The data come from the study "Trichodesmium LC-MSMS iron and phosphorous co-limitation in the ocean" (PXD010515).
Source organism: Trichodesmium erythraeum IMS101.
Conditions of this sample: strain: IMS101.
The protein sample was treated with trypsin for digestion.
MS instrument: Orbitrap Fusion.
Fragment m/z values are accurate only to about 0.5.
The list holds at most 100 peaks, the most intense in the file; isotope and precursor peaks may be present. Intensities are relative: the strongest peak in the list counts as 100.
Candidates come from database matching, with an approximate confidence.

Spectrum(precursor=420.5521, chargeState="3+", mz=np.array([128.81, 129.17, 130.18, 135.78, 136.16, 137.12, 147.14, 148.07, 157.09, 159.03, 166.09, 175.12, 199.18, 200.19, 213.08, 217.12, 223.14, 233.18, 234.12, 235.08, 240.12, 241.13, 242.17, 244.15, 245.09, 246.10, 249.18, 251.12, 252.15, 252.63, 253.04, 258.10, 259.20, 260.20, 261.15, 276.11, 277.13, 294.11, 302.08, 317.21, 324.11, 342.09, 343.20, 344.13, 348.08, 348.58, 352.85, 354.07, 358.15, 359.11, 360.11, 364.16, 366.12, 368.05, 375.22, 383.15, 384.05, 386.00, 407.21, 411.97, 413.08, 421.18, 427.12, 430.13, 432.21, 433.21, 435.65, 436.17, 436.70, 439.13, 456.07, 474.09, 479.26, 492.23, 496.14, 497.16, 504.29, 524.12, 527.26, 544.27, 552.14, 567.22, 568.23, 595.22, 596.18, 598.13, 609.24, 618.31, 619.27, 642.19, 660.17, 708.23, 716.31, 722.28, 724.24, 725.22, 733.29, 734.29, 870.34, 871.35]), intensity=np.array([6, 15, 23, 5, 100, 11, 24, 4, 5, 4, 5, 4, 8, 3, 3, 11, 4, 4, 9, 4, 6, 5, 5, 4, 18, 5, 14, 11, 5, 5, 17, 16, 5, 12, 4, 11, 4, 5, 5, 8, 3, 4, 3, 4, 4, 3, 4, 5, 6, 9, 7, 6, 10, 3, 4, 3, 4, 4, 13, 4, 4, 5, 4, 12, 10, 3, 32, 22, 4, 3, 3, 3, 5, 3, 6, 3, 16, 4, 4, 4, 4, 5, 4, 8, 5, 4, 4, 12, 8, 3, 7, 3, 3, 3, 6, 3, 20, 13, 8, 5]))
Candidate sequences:
1. YLLHDWGVEK (confidence 0.99)
Formula: C60H86N14O16
Mass error: -0.1 ppm
Matched intensity: 35%
Protein match: Sulfite reductase [ferredoxin] (Tery_3544, Q10YP3)
Location: 326-335
Taxon: Trichodesmium erythraeum
Observed mass: 1258.634 Da
Marked peaks: y1 = 147.14; y2 = 276.11; y3 = 375.22; y4 = 432.21; y5 = 618.31; y6 = 733.29; y7 = 870.34; y7++ = 435.65; b4 = 527.26; y1-H2O = 129.17; y2-H2O = 258.10; a2 = 249.18; imm. Y = 136.16; imm. W = 159.03; y4 isotope = 433.21; y7 isotope = 871.35